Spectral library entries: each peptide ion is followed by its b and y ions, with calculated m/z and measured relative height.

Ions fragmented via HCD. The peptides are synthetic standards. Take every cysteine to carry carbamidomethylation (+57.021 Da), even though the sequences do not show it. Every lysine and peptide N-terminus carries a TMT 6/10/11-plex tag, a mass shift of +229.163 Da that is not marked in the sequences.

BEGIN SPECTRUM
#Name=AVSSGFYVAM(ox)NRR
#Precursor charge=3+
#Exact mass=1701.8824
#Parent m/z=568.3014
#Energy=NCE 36
m/z,Rel. Int.,ion
175.12,48,y1
223.14,8,y3++
301.21,16,b1
400.28,16,b2
487.31,8,b3
574.34,12,b4
631.36,84,b5
663.34,4,y5
764.89,4,b12++
778.43,100,b6
941.49,44,b7
1040.56,4,b8
END SPECTRUM

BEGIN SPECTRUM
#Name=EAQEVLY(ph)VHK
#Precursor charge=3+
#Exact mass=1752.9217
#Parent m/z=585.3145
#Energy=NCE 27
m/z,Rel. Int.,ion
257.17,49,y2++
306.71,23,y3++
376.28,63,y1
428.22,41,y4++
430.25,5,b2
484.76,53,y5++
513.33,100,y2
534.30,27,y6++
558.31,12,b3
598.82,4,y7++
612.40,43,y3
687.35,43,b4
689.83,36,b9++
786.42,73,b5
855.43,22,y4
899.50,35,b6
968.52,12,y5
1142.53,19,b7
1241.60,13,b8
END SPECTRUM

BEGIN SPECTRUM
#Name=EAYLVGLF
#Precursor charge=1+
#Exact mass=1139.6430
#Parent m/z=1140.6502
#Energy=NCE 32
m/z,Rel. Int.,ion
359.21,16,b1
430.25,29,b2
593.31,82,b3
706.40,100,b4
805.47,52,b5
862.49,45,b6
975.57,16,b7
END SPECTRUM

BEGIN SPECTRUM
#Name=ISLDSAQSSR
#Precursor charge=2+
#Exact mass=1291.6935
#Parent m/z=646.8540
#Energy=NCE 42
m/z,Rel. Int.,ion
175.12,45,y1
262.15,9,y2
343.25,32,b1
349.18,8,y3
430.29,24,b2
477.24,4,y4
543.37,11,b3
548.28,7,y5
635.31,100,y6
658.40,47,b4
745.43,28,b5
750.34,7,y7
816.47,17,b6
863.42,5,y8
944.53,6,b7
950.45,22,y9
1031.56,1,b8
END SPECTRUM

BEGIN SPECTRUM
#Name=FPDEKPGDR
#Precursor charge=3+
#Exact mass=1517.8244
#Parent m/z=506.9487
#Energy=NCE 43
m/z,Rel. Int.,ion
175.12,100,y1
290.15,3,y2
347.17,2,y3
377.24,54,b1
401.24,20,y5++
444.22,36,y4
465.76,42,y6++
474.29,2,b2
523.28,3,y7++
538.31,16,b5++
571.80,50,y8++
589.32,35,b3
615.35,1,b7++
672.86,12,b8++
718.36,9,b4
801.48,1,y5
930.52,3,y6
1045.55,2,y7
1142.60,5,y8
END SPECTRUM

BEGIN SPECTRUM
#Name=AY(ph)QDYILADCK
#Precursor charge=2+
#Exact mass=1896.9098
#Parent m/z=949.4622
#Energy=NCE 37
m/z,Rel. Int.,ion
301.21,38,b1
376.28,34,y1
536.31,100,y2
544.24,20,b2
651.33,27,y3
672.30,13,b3
722.37,43,y4
787.32,78,b4
835.45,40,y5
948.54,13,y6
950.39,34,b5
1063.47,29,b6
1111.60,20,y7
1176.55,16,b7
1226.63,7,y8
1247.59,8,b8
1354.69,3,y9
1362.62,15,b9
1597.72,2,y10
END SPECTRUM

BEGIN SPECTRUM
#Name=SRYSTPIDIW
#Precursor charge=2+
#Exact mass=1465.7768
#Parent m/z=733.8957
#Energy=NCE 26
m/z,Rel. Int.,ion
205.10,5,y1
318.18,2,y2
517.80,3,b7++
575.31,100,b8++
631.85,35,b9++
643.34,2,y5
824.45,3,b5
1034.58,3,b7
1149.61,8,b8
1262.69,4,b9
END SPECTRUM

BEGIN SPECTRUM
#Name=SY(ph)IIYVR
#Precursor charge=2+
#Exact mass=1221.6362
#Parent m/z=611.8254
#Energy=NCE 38
m/z,Rel. Int.,ion
175.12,100,y1
274.19,29,y2
317.20,10,b1
437.25,21,y3
550.33,8,y4
560.23,15,b2
663.42,4,y5
673.32,53,b3
786.40,68,b4
906.45,5,y6
949.46,38,b5
1048.53,15,b6
END SPECTRUM

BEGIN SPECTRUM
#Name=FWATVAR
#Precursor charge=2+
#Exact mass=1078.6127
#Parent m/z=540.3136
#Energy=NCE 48
m/z,Rel. Int.,ion
175.12,100,y1
246.16,13,y2
345.22,7,y3
377.24,54,b1
446.27,7,y4
517.31,10,y5
563.32,33,b2
634.36,36,b3
703.39,9,y6
735.40,18,b4
834.47,2,b5
END SPECTRUM

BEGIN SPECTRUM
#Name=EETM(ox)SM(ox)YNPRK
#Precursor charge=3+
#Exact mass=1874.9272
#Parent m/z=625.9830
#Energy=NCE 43
m/z,Rel. Int.,ion
315.22,65,y3++
359.21,86,b1
372.24,20,y4++
376.28,100,y1
453.77,43,y5++
488.26,53,b2
527.29,14,y6++
589.30,53,b3
629.43,12,y3
736.34,8,b4
743.47,8,y4
759.37,49,y10++
823.37,10,b5
END SPECTRUM

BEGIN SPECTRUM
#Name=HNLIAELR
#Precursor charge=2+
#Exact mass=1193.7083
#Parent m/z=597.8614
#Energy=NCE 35
m/z,Rel. Int.,ion
175.12,80,y1
288.20,100,y2
354.22,9,b4++
367.23,29,b1
389.74,12,b5++
454.26,5,b6++
481.27,30,b2
488.28,11,y4
594.36,46,b3
601.37,9,y5
707.44,36,b4
714.45,11,y6
778.48,29,b5
828.49,36,y7
907.52,41,b6
END SPECTRUM